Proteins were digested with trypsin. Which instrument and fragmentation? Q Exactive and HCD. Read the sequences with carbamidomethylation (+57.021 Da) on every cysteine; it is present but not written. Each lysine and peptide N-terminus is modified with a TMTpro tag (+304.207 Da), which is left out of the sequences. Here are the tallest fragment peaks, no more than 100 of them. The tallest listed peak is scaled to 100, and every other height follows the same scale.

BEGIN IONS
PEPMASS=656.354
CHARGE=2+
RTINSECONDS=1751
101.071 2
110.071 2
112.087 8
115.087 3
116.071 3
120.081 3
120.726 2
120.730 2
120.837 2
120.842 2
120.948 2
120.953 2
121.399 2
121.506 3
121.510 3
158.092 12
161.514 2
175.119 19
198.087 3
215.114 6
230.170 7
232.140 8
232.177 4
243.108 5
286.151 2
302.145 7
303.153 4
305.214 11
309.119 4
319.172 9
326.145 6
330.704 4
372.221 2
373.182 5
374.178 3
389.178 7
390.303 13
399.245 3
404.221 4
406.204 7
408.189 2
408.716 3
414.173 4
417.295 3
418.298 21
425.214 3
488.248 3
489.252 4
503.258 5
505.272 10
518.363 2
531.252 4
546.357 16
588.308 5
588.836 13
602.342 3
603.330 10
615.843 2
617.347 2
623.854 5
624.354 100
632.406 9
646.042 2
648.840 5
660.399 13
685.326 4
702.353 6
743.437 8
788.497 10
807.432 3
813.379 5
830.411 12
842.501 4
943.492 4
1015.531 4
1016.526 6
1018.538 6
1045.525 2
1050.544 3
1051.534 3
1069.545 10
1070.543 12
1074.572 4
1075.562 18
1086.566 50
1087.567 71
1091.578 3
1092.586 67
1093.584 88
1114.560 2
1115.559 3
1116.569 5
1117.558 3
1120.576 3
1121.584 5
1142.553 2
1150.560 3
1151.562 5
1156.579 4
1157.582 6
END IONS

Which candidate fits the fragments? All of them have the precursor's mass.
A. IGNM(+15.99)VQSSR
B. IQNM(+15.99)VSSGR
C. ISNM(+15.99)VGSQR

Choice B (IQNM(+15.99)VSSGR). How many b and y ions does each candidate match? 3 for A, 9 for B and 2 for C.

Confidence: 0.99
Explained peaks:
175.119  y1
232.140  y2
319.172  y3
406.204  y4
505.272  y5
418.298  b1
546.357  b2
660.399  b3
807.432  b4
158.092  y1-NH3
215.114  y2-NH3
302.145  y3-NH3
389.178  y4-NH3
488.248  y5-NH3
588.308  y6-CH4SO
702.353  y7-CH4SO
830.411  y8-CH4SO
743.437  b4-CH4SO
842.501  b5-CH4SO
390.303  a1
518.363  a2
632.406  a3
624.354  p-CH4SO++
101.071  imm. Q
112.087  imm. R-NH3
305.214  cleaved tag